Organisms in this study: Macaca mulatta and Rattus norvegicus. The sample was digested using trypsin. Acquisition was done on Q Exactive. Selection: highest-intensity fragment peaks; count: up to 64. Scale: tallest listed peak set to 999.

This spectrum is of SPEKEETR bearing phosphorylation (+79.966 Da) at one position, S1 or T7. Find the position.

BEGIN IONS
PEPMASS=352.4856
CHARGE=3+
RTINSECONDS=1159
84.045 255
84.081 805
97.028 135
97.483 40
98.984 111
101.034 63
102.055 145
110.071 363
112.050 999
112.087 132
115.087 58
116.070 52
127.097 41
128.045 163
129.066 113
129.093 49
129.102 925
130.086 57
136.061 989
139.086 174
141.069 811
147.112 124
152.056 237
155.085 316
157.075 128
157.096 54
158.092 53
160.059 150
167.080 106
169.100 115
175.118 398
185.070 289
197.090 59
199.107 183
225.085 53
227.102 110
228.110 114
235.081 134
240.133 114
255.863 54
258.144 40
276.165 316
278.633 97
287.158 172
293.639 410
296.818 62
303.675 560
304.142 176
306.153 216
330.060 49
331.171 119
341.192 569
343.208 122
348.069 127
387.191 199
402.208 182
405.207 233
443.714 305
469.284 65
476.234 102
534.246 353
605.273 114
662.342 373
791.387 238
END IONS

Site = S1; peptide = S[+79.9663]PEKEETR. Evidence: y2 at 276.165, y4 at 534.246 and y5 at 662.342. Fits S1. Does not fit T7.

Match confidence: confident
What each peak is:
y1 175.118
y2 276.165
y3 405.207
y4 534.246
y5 662.342
y6 791.387
y7^3 296.818
y1-NH3 158.092
b2-H3PO4 167.080
immonium E-H2O 84.045
immonium K-NH3 84.081
immonium E 102.055
immonium R-NH3 112.087